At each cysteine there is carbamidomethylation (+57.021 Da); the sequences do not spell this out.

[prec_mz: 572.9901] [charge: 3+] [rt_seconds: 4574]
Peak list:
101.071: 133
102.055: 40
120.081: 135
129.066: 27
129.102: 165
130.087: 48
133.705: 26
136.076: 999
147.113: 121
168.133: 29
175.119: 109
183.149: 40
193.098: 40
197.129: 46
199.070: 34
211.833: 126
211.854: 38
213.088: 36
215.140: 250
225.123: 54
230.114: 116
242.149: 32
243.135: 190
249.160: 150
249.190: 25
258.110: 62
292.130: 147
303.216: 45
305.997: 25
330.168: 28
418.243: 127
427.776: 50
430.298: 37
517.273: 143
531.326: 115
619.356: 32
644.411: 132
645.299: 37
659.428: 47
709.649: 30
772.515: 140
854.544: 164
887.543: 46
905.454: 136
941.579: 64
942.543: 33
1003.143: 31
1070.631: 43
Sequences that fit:
1) AGYIEIESPIILN(+0.98)RK (prob. 0.99)
Modifications: deamidation on N13
Calculated monoisotopic mass: 1715.9458 Da
Intensity explained: 62%
From protein: Threonine--tRNA ligase (thrS, Q189B8)
Location: 287-301
Fragment annotation: 136.076 [imm Y]; 215.140 [IE-CO internal]; 243.135 [IE internal]; 129.102 [y1-H2O]; 854.544 [y7]; 292.130 [b3]; 101.071 [a2]; 644.411 [y5]; 418.243 [y3]; 147.113 [y1]; 531.326 [y4]; 941.579 [y8]; 225.123 [IE-H2O internal]; 427.776 [y7++]; 130.087 [y1-NH3]; 303.216 [y2]; 1070.631 [y9]; 102.055 [imm E]; 330.168 [IES internal]; 129.066 [b2]

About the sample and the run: Source species: Clostridioides difficile 630. Sample conditions: strain: 630; material: spores; extract: total spore proteins, urea 8 M. The digesting enzyme was trypsin. Note that the data were acquired on Q Exactive HF with HCD fragmentation.